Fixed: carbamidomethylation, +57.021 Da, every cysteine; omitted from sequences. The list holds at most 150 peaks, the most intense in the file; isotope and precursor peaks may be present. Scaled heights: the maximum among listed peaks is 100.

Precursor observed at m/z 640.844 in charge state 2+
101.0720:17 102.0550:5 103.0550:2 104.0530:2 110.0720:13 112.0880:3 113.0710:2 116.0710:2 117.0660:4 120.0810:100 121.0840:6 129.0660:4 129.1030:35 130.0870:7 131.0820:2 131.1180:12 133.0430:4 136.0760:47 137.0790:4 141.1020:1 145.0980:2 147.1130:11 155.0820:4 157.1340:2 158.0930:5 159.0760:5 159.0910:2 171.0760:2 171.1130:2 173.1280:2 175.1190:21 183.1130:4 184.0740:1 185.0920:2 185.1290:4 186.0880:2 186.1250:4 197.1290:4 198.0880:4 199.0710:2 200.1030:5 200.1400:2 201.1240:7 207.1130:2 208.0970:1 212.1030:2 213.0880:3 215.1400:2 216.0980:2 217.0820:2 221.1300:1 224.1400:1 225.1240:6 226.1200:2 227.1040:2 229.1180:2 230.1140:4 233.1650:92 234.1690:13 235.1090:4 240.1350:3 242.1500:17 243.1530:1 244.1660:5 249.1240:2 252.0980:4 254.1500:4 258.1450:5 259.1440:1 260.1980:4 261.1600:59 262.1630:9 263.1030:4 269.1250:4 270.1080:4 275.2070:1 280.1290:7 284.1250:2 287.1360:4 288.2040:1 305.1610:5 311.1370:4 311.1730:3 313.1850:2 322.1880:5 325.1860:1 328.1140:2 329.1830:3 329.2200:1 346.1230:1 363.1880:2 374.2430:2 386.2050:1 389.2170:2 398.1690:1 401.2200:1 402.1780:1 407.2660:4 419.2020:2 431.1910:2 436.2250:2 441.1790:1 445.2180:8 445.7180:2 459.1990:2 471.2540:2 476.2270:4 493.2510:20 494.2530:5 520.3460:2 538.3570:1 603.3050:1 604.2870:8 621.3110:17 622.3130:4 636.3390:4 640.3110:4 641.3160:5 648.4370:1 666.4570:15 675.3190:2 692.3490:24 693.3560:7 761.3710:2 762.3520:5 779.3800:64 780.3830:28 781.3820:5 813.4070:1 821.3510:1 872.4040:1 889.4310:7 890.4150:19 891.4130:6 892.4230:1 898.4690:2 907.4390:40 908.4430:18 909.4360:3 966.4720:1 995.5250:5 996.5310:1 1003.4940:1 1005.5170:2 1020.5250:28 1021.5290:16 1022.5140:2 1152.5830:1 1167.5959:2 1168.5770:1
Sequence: LFLQSAQGNFR, 99%
Modifications: none
Elemental formula: C58H89N17O16
Monoisotopic mass: 1279.6673 Da
Matched intensity: 67%
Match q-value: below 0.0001
Protein: Pentatricopeptide repeat protein (NCU07871, Q7SBT8)
Labelled peaks: 101.0720: immonium Q; 112.0880: immonium R-NH3; 120.0810: immonium F; 121.0840: immonium F M+1; 131.0820: int(SA-CO); 158.0930: y1-NH3; 159.0760: int(SA); 175.1190: y1; 186.0880: int(QG); 198.0880: int(QS-H2O); 200.1030: int(AQ); 216.0980: int(QS); 233.1650: a2; 234.1690: a2 M+1; 242.1500: int(LQ); 243.1530: int(LQ) M+1; 261.1600: b2; 262.1630: b2 M+1; 269.1250: int(QSA-H2O); 287.1360: int(QSA); 305.1610: y2-NH3; 311.1730: int(LQS-H2O); 322.1880: y2; 329.1830: int(LQS); 374.2430: b3; 389.2170: int(FLQ); 419.2020: y3-NH3; 445.2180: y8-H2O(2+); 445.7180: y8-H2O(2+) M+1; 476.2270: y4-NH3; 493.2510: y4; 494.2530: y4 M+1; 604.2870: y5-NH3; 621.3110: y5; 622.3130: y5 M+1; 675.3190: y6-NH3; 692.3490: y6; 693.3560: y6 M+1; 761.3710: y7-H2O; 762.3520: y7-NH3; 779.3800: y7; 780.3830: y7 M+1; 781.3820: y7 M+2; 889.4310: y8-H2O; 890.4150: y8-NH3; 891.4130: y8-NH3 M+1; 892.4230: y8-NH3 M+2; 907.4390: y8; 908.4430: y8 M+1; 1003.4940: y9-NH3; 1020.5250: y9; 1021.5290: y9 M+1; 1167.5959: y10

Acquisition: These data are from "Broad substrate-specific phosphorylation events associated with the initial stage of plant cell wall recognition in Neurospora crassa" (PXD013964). Species: Neurospora crassa. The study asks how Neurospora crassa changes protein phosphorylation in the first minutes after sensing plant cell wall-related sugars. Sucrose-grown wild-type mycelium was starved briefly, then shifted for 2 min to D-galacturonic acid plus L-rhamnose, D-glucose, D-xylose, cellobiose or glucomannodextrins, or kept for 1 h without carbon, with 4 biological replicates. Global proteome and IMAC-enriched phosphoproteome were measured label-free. Sample conditions: strain: FGSC 2489; genotype: wild type; medium: Vogel's salts, pre-grown on 2% sucrose; treatment: D-galacturonic acid + L-rhamnose; dose: 1 mM each; time: 2 minute. The protease used was trypsin. The mass spectrometer used for acquisition was Q Exactive.